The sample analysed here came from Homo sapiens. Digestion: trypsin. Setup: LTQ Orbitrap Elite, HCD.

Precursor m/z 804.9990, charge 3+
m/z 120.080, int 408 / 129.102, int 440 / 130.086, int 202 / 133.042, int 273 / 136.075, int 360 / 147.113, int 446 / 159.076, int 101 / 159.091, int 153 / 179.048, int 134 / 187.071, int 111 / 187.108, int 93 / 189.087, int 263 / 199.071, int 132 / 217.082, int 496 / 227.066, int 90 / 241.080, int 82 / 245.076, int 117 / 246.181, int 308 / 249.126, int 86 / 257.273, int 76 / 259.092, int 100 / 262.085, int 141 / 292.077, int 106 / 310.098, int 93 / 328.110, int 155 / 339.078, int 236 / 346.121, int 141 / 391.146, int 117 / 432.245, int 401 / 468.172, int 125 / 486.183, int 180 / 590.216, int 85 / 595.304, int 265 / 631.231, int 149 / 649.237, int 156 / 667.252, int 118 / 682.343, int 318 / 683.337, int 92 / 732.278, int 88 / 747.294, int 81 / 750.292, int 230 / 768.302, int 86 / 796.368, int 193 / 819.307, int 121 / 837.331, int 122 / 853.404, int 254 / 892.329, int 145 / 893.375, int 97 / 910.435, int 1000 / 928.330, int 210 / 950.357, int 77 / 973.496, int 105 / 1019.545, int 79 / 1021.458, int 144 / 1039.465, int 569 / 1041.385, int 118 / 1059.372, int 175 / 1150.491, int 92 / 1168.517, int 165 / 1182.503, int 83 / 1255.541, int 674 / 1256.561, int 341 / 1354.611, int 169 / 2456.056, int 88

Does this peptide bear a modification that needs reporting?
Yes; carbamidomethylation on C8.

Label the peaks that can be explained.
147.113 y1 +K, 246.181 y2 +V, 432.245 y4 +GE, 595.304 y5 +Y, 682.343 y6 +S, 796.368 y7 +N, 853.404 y8 +G, 910.435 y9 +G, 1039.465 y10 +E, 1168.517 y11 +E, 1255.541 y12 +S, 1354.611 y13 +V, 245.076 b2 +ED, 346.121 b3 +T, 667.252 b6 +GTY, 768.302 b7 +T, 928.330 b8 +C[Carbamidomethyl], 1059.372 b9 +M, 129.102 y1-H2O, 130.086 y1-NH3, 1021.458 y10-H2O, 1150.491 y11-H2O, 227.066 b2-H2O, 328.110 b3-H2O, 486.183 b5-H2O, 649.237 b6-H2O, 750.292 b7-H2O, 217.082 a2, 159.076 TG internal, 187.071 EG internal, 187.108 VS internal, 241.080 EE-H2O internal, 259.092 EE internal, 262.085 TC[Carbamidomethyl] internal, 292.077 C[Carbamidomethyl]M internal, 391.146 C[Carbamidomethyl]MV internal, 133.042 imm C(cam), 136.075 imm Y

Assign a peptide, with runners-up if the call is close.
{"EDTGTYTC[Carbamidomethyl]MVSEEGGNSYGEVK": "secure"}

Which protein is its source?
Junctional adhesion molecule A (F11R, Q9Y624), residues 102 to 123.

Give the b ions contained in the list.
b2, b3, b6, b7, b8 and b9.

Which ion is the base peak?
The signal at m/z 910.435 corresponds to y9, namely the last 9 residues (GGNSYGEVK), charge 1+.